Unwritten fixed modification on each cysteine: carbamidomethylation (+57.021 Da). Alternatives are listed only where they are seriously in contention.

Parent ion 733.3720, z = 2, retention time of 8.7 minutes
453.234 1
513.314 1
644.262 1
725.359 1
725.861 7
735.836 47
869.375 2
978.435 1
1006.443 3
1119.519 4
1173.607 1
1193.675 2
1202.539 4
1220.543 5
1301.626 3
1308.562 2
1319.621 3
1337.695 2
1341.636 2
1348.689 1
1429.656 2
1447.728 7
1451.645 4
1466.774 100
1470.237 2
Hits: {"[Formyl]-EDSQRPGAHLTVK": 0.35, "none of these": 0.65}
Observed mass: 1464.729 Da
Annotation: [(644.26, "b5"), (869.38, "b8"), (978.44, "a9"), (1006.44, "b9"), (1119.52, "b10"), (1193.68, "y11"), (1202.54, "b11-H2O"), (1301.63, "b12-H2O"), (1319.62, "b12")]

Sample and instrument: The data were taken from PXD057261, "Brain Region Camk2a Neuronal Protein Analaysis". Sample species: Mus musculus. Recorded for this sample: extract: BONCAT-labelled protein enrichment (DBCO beads). The sample was digested using trypsin. Data acquired on timsTOF Pro.